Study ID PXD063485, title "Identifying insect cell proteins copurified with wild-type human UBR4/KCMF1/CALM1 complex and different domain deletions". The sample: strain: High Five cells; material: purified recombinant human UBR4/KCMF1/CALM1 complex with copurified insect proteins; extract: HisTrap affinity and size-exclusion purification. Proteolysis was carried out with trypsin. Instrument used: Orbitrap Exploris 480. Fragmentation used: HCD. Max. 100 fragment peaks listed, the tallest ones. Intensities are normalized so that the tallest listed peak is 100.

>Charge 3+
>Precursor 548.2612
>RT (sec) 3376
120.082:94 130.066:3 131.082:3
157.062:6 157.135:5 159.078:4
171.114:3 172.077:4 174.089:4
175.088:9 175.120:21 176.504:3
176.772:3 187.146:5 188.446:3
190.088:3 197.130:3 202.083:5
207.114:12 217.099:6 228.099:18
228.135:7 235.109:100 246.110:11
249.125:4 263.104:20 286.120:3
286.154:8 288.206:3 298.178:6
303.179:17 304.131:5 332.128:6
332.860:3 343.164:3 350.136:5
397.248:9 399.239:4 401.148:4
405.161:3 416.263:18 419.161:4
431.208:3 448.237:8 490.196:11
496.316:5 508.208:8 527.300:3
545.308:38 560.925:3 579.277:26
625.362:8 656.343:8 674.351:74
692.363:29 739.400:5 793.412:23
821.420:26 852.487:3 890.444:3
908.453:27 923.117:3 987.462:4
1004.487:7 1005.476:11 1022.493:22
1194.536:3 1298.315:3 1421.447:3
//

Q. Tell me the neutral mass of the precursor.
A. By the relation M = (m/z − 1.00728) × 3, M is 1641.762 Da.

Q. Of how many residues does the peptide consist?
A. The peptide has 14 residues.

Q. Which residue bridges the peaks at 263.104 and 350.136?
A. Here the gap is 87.032, a match for serine (S) with its residue mass of 87.032.

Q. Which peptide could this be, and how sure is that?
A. DFSSALNSFEELQR
Estimated confidence: 99%

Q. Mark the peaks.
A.
120.082  immonium F
131.082  int. SA-CO
159.078  int. SA
174.089  int. NS-CO
175.120  y_1
202.083  int. NS
228.099  int. SSA-H2O
228.135  int. LN
235.109  a_2
246.110  int. SSA
263.104  b_2
286.154  y_2-NH3
303.179  y_2
332.128  b_3-H2O
350.136  b_3
399.239  y_3-NH3
416.263  y_3
419.161  b_4-H2O
490.196  b_5-H2O
508.208  b_5
527.300  y_4-H2O
545.308  y_4
656.343  y_5-H2O
674.351  y_5
821.420  y_6
890.444  y_7-H2O
908.453  y_7
1004.487  y_8-H2O
1005.476  y_8-NH3
1022.493  y_8

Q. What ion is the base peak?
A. What appears at m/z 235.109 is a_2, namely the first 2 residues (DF), charge 1+, minus CO.